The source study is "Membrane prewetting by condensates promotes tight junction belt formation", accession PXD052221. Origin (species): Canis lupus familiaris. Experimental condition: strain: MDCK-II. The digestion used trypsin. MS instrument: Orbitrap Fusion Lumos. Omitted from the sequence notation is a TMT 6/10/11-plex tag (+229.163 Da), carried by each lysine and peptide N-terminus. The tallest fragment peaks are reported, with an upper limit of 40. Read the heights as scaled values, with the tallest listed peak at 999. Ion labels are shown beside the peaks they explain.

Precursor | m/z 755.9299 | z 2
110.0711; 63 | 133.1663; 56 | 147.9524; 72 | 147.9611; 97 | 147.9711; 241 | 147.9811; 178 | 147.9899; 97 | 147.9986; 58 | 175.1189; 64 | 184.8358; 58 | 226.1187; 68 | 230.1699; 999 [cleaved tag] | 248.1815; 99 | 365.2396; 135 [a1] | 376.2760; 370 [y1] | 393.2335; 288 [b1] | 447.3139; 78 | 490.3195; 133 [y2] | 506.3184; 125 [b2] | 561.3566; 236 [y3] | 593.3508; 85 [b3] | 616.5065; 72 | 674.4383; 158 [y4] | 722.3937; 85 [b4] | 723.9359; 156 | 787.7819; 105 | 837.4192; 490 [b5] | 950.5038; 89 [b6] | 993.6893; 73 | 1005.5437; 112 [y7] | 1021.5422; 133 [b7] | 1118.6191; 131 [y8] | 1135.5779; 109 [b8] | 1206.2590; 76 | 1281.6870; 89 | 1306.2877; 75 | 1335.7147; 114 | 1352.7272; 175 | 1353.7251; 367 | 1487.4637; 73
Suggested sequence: YLSEDIANK
Confidence in the match: 99%
Molecular formula: C62[13C]8H113N13[15N]2O21; Explained intensity: 59%; Bond coverage: 8 of 8; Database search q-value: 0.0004; Residues the ladder does not order: none